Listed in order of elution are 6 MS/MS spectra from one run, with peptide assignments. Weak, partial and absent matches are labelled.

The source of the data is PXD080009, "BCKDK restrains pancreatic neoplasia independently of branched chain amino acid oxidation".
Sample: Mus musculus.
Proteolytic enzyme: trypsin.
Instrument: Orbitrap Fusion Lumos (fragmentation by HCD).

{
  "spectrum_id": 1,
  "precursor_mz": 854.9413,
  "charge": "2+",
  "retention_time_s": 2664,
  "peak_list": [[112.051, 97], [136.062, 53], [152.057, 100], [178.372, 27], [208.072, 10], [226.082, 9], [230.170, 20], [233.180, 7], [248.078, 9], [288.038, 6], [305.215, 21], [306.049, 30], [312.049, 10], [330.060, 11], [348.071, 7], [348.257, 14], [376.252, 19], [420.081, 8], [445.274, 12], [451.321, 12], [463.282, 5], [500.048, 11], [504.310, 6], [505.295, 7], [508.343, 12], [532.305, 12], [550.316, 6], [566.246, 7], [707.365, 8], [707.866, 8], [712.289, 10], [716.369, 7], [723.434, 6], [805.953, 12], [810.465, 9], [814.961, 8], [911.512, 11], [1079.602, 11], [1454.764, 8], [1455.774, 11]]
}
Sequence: [+304.2071]-ASS[+79.9663]PATSSQGK[+304.2071] - 0.95
Mods: a TMTpro tag on the N-terminus, phosphorylation on S3 and a TMTpro tag on K11; Theoretical neutral mass: 1707.8690 Da; From protein: Ribosome-binding protein 1 (Rrbp1, Q99PL5); Neutral mass: 1707.868 Da
Marked peaks: 305.215: intact tag | 376.252: b1 | 348.257: a1 | 445.274: b2-H2O | 508.343: y2 | 532.305: b3-H3PO4 | 451.321: y1 | 805.953: prec-H3PO4^2+ | 911.512: y6 | 1079.602: y8 | 810.465: y5 | 723.434: y4 | 463.282: b2

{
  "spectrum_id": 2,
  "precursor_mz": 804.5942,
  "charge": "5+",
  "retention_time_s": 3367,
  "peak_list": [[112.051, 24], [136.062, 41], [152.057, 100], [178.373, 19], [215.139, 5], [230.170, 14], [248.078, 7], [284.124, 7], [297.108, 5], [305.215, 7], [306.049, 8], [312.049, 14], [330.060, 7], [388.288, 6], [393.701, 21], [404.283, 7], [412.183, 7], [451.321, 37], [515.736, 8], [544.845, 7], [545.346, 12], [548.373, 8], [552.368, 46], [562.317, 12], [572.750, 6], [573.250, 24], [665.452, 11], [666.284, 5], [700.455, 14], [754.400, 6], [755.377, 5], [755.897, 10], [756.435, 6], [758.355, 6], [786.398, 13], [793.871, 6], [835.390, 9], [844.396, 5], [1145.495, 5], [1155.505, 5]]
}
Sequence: [+304.2071]-RRT[+79.9663]PM[+15.9949]QDTEATPGEQTPDRPQSGSGGSELTK[+304.2071] - 0.50; alternatively [+304.2071]-RRTPM[+15.9949]QDT[+79.9663]EATPGEQTPDRPQSGSGGSELTK[+304.2071] - 0.05; alternatively none of these - 0.45
Neutral mass: 4017.935 Da
Marked peaks, assuming the first: 552.368: y2 | 451.321: y1 | 700.455: b3-H3PO4 | 665.452: y3 | 835.390: b11-H2O^2+ | 412.183: int(PGEQ) | 284.124: int(PGE) | 305.215: intact tag | 758.355: b9^2+ | 793.871: b10^2+ | 844.396: b11^2+

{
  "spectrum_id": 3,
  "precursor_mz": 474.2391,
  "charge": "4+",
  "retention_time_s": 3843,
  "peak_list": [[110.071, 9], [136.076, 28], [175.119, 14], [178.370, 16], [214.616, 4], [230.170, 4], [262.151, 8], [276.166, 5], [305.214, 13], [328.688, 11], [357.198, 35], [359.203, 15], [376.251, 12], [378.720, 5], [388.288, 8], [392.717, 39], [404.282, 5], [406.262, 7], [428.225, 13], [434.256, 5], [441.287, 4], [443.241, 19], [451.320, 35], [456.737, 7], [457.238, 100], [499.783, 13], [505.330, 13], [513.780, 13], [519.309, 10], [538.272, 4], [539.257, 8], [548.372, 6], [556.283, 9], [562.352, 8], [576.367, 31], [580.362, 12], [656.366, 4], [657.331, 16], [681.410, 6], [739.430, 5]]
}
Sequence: [+304.2071]-VDHGAEIITQS[+79.9663]PSR - 0.99
Mods: a TMTpro tag on the N-terminus and phosphorylation on S11; Theoretical neutral mass: 1892.9318 Da; From protein: Microtubule-associated protein 2 (Map2, P20357); Neutral mass: 1892.927 Da
Marked peaks: 457.238: b6^2+ | 392.717: b5^2+ | 357.198: b4^2+ | 657.331: y6-H3PO4 | 359.203: y3 | 175.119: y1 | 305.214: intact tag | 513.780: b7^2+ | 428.225: y4-H3PO4 | 328.688: b3^2+ | 519.309: b2 | 110.071: Imm-H | 556.283: y5-H3PO4 | 262.151: y2 | 404.282: b1 | 656.366: b3 | 214.616: y4-H3PO4^2+

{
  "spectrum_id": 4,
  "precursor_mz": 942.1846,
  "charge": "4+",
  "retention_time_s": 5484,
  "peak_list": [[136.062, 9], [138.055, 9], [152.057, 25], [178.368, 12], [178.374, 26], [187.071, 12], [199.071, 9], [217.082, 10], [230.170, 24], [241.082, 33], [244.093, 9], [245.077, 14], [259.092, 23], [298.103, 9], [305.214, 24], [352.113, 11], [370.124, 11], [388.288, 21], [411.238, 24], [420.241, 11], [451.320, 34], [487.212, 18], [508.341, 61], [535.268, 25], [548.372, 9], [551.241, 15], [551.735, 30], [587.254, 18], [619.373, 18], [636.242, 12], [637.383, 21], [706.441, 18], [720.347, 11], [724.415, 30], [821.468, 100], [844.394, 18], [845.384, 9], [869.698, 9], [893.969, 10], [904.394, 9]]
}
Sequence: [+304.2071]-DDGQS[+79.9663]DSQAVDGDGK[+304.2071]TEAS[+79.9663]EALPSEGK[+304.2071] - 0.30; alternatively [+304.2071]-DDGQS[+79.9663]DS[+79.9663]QAVDGDGK[+304.2071]TEASEALPSEGK[+304.2071] - 0.30; alternatively [+304.2071]-DDGQS[+79.9663]DSQAVDGDGK[+304.2071]T[+79.9663]EASEALPSEGK[+304.2071] - 0.15; alternatively [+304.2071]-DDGQSDS[+79.9663]QAVDGDGK[+304.2071]TEAS[+79.9663]EALPSEGK[+304.2071] - 0.10; alternatively none of these - 0.15
Neutral mass: 3764.709 Da
Marked peaks, assuming the first: 821.468: y5 | 508.341: y2 | 451.320: y1 | 724.415: y4 | 535.268: b2 | 305.214: intact tag | 411.238: y5^2+ | 637.383: y3 | 619.373: y3-H2O | 187.071: int(EG) | 720.347: b4 | 420.241: b1 | 217.082: int(SE) | 199.071: int(SE-H2O) | 904.394: b6-H3PO4

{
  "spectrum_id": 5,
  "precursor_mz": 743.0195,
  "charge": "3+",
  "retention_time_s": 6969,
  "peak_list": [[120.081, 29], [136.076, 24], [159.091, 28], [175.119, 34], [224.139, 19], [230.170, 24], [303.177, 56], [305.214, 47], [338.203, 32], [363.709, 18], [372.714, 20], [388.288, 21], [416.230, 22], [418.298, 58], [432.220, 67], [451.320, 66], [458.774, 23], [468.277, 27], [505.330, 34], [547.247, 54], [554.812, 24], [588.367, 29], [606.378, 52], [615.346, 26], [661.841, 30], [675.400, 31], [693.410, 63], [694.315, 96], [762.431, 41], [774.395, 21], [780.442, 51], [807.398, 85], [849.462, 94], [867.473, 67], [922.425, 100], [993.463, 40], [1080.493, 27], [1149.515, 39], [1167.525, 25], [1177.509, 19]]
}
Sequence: [+304.2071]-LSTSSSIS[+79.9663]SADLFDEQR - 0.90; alternatively [+304.2071]-LSTSSSISS[+79.9663]ADLFDEQR - 0.05
Mods: a TMTpro tag on the N-terminus and phosphorylation on S8; Theoretical neutral mass: 2226.0378 Da; From protein: ADP-ribosylation factor GTPase-activating protein 3 (Arfgap3, Q9D8S3); Neutral mass: 2226.037 Da
Marked peaks, assuming the first: 922.425: y7 | 694.315: y5 | 849.462: b6-H2O | 807.398: y6 | 432.220: y3 | 867.473: b6 | 693.410: b4 | 418.298: b1 | 303.177: y2 | 547.247: y4 | 606.378: b3 | 780.442: b5 | 305.214: intact tag | 762.431: b5-H2O | 993.463: y8 | 1149.515: y10-H3PO4 | 175.119: y1 | 505.330: b2 | 675.400: b4-H2O | 588.367: b3-H2O | 120.081: Imm-F | 1080.493: y9

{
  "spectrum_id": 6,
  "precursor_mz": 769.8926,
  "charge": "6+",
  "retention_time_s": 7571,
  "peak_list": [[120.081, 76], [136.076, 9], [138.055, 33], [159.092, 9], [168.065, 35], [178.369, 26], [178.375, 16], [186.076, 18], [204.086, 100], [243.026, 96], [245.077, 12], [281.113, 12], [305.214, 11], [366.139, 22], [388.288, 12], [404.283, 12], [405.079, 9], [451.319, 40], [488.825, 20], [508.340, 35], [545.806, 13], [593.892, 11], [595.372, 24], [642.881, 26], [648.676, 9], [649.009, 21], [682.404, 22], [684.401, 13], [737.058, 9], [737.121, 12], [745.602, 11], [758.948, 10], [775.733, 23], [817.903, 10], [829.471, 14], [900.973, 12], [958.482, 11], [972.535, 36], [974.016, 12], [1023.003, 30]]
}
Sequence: [+304.2071]-VK[+304.2071]AS[+79.9663]PITNDGEDEFVPSDGLDK[+304.2071]DEYAFSSGK[+304.2071] - 0.90
Mods: a TMTpro tag on the N-terminus, a TMTpro tag on K2, phosphorylation on S4, a TMTpro tag on K22 and a TMTpro tag on K31; Theoretical neutral mass: 4613.3208 Da; From protein: DNA topoisomerase 2-beta (Top2b, Q64511); Neutral mass: 4613.312 Da
Marked peaks: 120.081: Imm-F | 451.319: y1 | 508.340: y2 | 1023.003: b13^2+ | 642.881: b6^2+ | 595.372: y3 | 682.404: y4 | 488.825: b4-H3PO4^2+ | 829.471: y5 | 684.401: b7-H2O^2+ | 245.077: int(ED) | 900.973: b11^2+ | 404.283: b1 | 974.016: b13-H3PO4^2+ | 593.892: b6-H3PO4^2+ | 305.214: intact tag | 958.482: b12^2+ | 758.948: b9-H3PO4^2+ | 136.076: Imm-Y